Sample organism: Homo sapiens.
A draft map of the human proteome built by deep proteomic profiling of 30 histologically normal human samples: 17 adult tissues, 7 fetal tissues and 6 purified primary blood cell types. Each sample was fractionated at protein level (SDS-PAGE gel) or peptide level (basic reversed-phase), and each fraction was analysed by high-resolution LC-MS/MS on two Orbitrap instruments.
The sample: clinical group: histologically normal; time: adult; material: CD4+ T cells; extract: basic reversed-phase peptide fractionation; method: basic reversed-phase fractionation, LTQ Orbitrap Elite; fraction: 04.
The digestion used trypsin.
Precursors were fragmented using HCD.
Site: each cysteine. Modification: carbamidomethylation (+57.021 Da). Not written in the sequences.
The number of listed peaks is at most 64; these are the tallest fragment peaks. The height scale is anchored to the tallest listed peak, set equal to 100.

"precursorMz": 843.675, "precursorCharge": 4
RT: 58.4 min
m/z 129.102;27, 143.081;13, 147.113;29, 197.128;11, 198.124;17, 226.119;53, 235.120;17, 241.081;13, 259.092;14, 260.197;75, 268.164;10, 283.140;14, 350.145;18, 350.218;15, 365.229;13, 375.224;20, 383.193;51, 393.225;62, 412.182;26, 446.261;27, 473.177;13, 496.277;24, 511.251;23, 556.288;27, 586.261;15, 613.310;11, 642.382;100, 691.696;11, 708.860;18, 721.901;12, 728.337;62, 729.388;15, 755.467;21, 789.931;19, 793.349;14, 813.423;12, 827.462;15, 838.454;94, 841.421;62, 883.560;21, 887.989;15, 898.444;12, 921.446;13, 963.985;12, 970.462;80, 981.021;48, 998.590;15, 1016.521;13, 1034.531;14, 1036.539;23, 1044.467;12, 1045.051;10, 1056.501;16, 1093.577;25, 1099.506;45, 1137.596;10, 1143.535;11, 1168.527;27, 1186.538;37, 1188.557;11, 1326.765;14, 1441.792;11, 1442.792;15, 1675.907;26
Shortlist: {"[+43.0058]-VLHYGDLEESPQGEVPHDSLQDKLPVADIK": "very high"}
Monoisotopic mass: 3370.6681 Da
Matched intensity: 86%
Bonds covered: 24 of 29
Species: Homo sapiens
Neutral mass: 3370.671 Da
Fragment assignments:
m/z 129.102;27 = y1-H2O, 143.081;13 = b1, 147.113;29 = y1, 197.128;11 = int. VP, 198.124;17 = int. PQ-CO, 226.119;53 = int. PQ, 235.120;17 = int. PH, 241.081;13 = int. EE-H2O, 259.092;14 = int. EE, 260.197;75 = y2, 268.164;10 = int. PVA, 283.140;14 = int. PQG, 350.145;18 = int. PHD, 350.218;15 = ?, 365.229;13 = a3, 375.224;20 = y3, 383.193;51 = int. GEVP, 393.225;62 = b3, 412.182;26 = int. PQGE, 446.261;27 = y4, 473.177;13 = int. HYGD, 496.277;24 = int. PVADI, 511.251;23 = int. PQGEV, 556.288;27 = b4, 586.261;15 = ?, 613.310;11 = b5, 642.382;100 = y6, 691.696;11 = ?, 708.860;18 = ?, 721.901;12 = ?, 728.337;62 = b6, 729.388;15 = y20+++, 755.467;21 = y7, 789.931;19 = y14++, 793.349;14 = ?, 813.423;12 = a7, 827.462;15 = ?, 838.454;94 = y15++, 841.421;62 = b7, 883.560;21 = y8, 887.989;15 = y16++, 898.444;12 = ?, 921.446;13 = ?, 963.985;12 = ?, 970.462;80 = b8, 981.021;48 = y18++, 998.590;15 = y9, 1016.521;13 = ?, 1034.531;14 = ?, 1036.539;23 = y19-NH3++, 1044.467;12 = ?, 1045.051;10 = y19++, 1056.501;16 = ?, 1093.577;25 = y20++, 1099.506;45 = b9, 1137.596;10 = ?, 1143.535;11 = ?, 1168.527;27 = b10-H2O, 1186.538;37 = b10, 1188.557;11 = ?, 1326.765;14 = y12, 1441.792;11 = y13, 1442.792;15 = y13 M+1, 1675.907;26 = y15